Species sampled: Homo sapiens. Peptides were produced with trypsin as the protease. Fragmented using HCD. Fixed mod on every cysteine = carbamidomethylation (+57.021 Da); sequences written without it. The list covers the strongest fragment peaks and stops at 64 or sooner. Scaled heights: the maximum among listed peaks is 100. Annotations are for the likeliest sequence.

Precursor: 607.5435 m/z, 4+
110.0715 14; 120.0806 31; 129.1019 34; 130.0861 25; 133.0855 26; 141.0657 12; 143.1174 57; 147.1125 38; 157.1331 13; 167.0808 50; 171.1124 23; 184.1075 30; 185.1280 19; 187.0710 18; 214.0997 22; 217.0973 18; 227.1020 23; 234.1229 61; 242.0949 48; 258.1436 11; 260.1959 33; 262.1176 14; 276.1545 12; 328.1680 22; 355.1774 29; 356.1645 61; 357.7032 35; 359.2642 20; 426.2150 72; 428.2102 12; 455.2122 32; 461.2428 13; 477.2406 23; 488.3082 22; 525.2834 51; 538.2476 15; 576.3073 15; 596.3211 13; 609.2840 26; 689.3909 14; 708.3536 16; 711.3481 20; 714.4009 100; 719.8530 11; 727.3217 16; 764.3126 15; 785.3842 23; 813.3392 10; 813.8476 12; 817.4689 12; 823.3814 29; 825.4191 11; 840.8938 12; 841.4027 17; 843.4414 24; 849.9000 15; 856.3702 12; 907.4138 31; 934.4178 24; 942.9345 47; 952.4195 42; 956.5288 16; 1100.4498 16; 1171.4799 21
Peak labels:
147.1125	y1 +K
260.1959	y2 +L
359.2642	y3 +V
488.3082	y4 +E
714.4009	y6 +PE
357.7032	y6 2+
843.4414	y7 +E
956.5288	y8 +L
356.1645	b3 +[-17.0265]-QMI
129.1019	y1-H2O
130.0861	y1-NH3
785.3842	y13-NH3 2+
849.9000	y14-NH3 2+
907.4138	y15-NH3 2+
942.9345	y16-NH3 2+
727.3217	b13-H2O 2+
328.1680	a3
455.2122	int(PEEV)
477.2406	int(HLEP)
110.0715	imm(H)
Proposed peptide: [-17.0265]-QMIAVADENQNHHLEPEEVLK 0.90
PTMs: cyclisation to pyroglutamate on the N-terminus | Calculated mass: 2426.1536 Da | Protein: 45 kDa calcium-binding protein (SDF4, Q9BRK5) | Protein's organism: Homo sapiens | Observed mass: 2426.145 Da | Order taken from the database: Q1-I3, A4-H13, P16-E17